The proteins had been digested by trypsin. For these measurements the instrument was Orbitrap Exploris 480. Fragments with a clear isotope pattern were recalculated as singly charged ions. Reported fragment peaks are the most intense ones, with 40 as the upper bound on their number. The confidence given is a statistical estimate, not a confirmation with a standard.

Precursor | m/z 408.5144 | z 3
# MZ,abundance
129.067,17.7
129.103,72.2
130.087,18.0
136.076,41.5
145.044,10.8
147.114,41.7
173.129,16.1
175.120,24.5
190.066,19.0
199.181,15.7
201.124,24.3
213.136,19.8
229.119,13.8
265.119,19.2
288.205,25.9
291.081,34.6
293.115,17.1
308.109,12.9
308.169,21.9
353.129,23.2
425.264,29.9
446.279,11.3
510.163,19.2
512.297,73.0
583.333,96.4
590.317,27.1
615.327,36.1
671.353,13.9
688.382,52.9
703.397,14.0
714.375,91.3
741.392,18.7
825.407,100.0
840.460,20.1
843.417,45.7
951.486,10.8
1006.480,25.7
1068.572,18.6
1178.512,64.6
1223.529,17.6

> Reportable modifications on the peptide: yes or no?
Yes, it is modified: carbamidomethylation on the N-terminus and carbamidomethylation on C1.

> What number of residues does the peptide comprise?
Residues: 9.

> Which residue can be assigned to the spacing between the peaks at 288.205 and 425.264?
Spacing 137.059 -> histidine (H), residue mass 137.059.

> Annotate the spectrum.
825.407: y7-H2O, 583.333: y5, 714.375: y6, 512.297: y4, 843.417: y7, 136.076: imm Y, 425.264: y3, 288.205: y2, 1006.480: y8, 175.120: y1, 353.129: a2, 213.136: y3++, 510.163: b3, 265.119: int. YE-CO, 190.066: a1, 1223.529: prec, 293.115: int. YE

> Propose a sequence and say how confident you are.
* (cam)-C(cam)YEMASHLR [high, 90%]